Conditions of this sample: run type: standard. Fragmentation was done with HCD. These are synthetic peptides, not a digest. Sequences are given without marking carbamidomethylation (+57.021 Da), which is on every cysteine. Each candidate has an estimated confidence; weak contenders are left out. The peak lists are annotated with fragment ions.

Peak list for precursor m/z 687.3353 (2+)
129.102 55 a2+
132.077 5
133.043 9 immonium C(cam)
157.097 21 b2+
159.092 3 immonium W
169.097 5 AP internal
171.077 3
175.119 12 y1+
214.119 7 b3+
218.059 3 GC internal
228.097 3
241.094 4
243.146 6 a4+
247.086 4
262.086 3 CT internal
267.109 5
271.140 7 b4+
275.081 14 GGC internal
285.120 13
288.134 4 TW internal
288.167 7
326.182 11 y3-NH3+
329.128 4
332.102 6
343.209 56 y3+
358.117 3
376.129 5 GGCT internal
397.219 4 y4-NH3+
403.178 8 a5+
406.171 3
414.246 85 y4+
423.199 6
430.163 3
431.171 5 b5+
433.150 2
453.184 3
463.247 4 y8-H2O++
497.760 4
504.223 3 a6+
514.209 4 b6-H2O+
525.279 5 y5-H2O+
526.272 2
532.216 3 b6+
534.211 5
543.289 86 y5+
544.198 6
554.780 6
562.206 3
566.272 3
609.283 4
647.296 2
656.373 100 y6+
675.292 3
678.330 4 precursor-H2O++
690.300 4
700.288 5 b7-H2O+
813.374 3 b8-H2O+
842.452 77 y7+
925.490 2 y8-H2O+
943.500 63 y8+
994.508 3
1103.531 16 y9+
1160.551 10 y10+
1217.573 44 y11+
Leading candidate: GVGGCTWLEAPAR (0.99)
Calculated mass: 1372.6558 Da
Mass error: +0.2 ppm
Share of listed intensity explained: 86%
Neutral mass: 1372.656 Da
Order not fixed by the main ion series: G1-V2, P11-A12